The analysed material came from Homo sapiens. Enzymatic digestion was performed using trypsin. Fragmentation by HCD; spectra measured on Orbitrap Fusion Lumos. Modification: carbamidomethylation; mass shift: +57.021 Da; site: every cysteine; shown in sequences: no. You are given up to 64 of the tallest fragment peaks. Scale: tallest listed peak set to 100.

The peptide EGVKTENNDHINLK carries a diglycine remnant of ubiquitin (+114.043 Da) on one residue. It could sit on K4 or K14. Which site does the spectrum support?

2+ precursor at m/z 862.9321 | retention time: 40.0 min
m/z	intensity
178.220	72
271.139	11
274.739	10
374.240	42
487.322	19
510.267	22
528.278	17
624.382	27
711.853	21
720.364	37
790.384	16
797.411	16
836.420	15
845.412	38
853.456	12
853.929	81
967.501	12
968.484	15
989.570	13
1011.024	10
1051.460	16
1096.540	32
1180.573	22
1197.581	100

The modification is assigned to K4: EGVK[GG]TENNDHINLK. Take y(5) at 624.382, y(9) at 1096.540 and y(10) at 1197.581: this evidence fits K4 and not K14.

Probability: 0.99
Peak identities:
- 374.240: y(3)
- 487.322: y(4)
- 624.382: y(5)
- 853.456: y(7)
- 967.501: y(8)
- 1096.540: y(9)
- 1197.581: y(10)
- 720.364: y(11)^2
- 528.278: b(4)
- 836.420: y(7)-17
- 1180.573: y(10)-17
- 711.853: y(11)-17^2
- 510.267: b(4)-18
- 853.929: p-18^2